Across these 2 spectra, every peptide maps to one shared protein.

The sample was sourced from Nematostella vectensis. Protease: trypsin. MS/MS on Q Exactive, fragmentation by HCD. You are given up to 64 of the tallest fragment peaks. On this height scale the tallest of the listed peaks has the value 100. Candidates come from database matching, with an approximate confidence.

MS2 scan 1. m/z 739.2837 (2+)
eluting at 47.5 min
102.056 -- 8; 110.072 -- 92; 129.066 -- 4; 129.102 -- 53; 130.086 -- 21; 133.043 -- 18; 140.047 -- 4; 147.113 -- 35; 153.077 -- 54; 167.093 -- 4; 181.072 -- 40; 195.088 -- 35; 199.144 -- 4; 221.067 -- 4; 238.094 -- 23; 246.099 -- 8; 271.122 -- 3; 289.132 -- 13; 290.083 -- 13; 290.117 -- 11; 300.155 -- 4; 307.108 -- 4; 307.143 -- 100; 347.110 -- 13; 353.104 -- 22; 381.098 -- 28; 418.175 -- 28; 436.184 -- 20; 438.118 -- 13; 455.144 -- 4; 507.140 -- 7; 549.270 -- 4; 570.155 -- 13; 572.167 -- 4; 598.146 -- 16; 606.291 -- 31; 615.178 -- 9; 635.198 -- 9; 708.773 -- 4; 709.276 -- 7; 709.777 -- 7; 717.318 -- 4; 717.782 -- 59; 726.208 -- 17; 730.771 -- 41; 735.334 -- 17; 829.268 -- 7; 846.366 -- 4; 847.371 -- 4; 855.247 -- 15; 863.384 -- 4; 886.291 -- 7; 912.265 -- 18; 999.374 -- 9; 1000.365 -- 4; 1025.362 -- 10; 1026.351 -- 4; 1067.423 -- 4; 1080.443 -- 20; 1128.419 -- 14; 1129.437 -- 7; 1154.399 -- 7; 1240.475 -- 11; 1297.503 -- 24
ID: [+43.0058]-HGC[+57.0215]GC[+57.0215]QEGLEC[+57.0215]K [probable]
Interpreted peaks: 102.056 (imm(E)), 110.072 (imm(H)), 129.102 (y1-H2O), 130.086 (y1-NH3), 133.043 (imm(C(cam))), 147.113 (y1), 153.077 (a1), 181.072 (b1), 238.094 (b2), 289.132 (y2-H2O), 290.117 (y2-NH3), 300.155 (internal EGL), 307.143 (y2), 418.175 (y3-H2O), 436.184 (y3), 455.144 (b4), 549.270 (y4), 606.291 (y5), 615.178 (b5), 717.318 (y6-H2O), 726.208 (b6-NH3), 730.771 (precursor-NH3++), 735.334 (y6), 846.366 (y7-NH3), 847.371 (y7-NH3 isotope), 855.247 (b7-NH3), 912.265 (b8-NH3), 1025.362 (b9-NH3), 1080.443 (y9), 1154.399 (b10-NH3), 1240.475 (y10), 1297.503 (y11)

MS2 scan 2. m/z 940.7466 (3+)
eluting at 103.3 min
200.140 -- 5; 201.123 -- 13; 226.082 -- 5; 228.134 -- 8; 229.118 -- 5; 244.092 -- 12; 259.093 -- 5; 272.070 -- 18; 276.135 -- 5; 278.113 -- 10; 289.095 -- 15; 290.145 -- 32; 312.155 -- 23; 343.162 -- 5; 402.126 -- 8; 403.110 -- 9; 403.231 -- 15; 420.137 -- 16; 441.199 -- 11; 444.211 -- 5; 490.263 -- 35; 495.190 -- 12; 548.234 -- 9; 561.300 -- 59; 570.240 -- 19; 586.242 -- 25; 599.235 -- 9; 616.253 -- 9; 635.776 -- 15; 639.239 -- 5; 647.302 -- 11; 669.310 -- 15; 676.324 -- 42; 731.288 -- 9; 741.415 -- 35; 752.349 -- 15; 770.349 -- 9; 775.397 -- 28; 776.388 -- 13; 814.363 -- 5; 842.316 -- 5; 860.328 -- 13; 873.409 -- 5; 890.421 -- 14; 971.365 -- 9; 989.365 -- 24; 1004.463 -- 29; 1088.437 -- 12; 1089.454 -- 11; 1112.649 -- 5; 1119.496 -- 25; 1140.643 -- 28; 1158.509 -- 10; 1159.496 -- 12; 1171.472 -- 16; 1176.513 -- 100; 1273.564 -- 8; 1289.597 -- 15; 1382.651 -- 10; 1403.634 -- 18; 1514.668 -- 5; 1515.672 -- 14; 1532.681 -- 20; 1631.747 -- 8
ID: QC[+57.0215]MPVDEEVTVENLGDNDVDASIRD [confident]
Interpreted peaks: 200.140 (internal NL-CO), 201.123 (internal VT), 226.082 (internal EN-H2O), 228.134 (internal NL), 229.118 (internal EV), 244.092 (internal EN), 259.093 (internal EE), 272.070 (b2-NH3), 289.095 (b2), 290.145 (y2), 312.155 (internal PVD), 343.162 (internal VEN), 402.126 (b3-H2O), 403.110 (b3-NH3), 403.231 (y3), 420.137 (b3), 441.199 (internal PVDE), 444.211 (internal TVEN), 490.263 (y4), 561.300 (y5), 570.240 (internal PVDEE), 599.235 (b5-NH3), 616.253 (b5), 669.310 (internal PVDEEV), 676.324 (y6), 731.288 (b6), 775.397 (y7), 842.316 (b7-H2O), 860.328 (b7), 873.409 (y8-NH3), 890.421 (y8), 971.365 (b8-H2O), 989.365 (b8), 1004.463 (y9), 1088.437 (b9), 1119.496 (y10), 1158.509 (y11-H2O), 1159.496 (y11-NH3), 1171.472 (b10-H2O), 1176.513 (y11), 1289.597 (y12), 1403.634 (y13), 1514.668 (y14-H2O), 1515.672 (y14-NH3), 1532.681 (y14), 1631.747 (y15)

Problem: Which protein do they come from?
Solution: Uncharacterized protein (NEMVEDRAFT_v1g199838, A7RNS9).

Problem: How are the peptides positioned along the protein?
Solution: HGCGCQEGLECK (64-75), QCMPVDEEVTVENLGDNDVDASIRD (92-116).

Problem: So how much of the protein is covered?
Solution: A total of 37 of 199 residues (19%).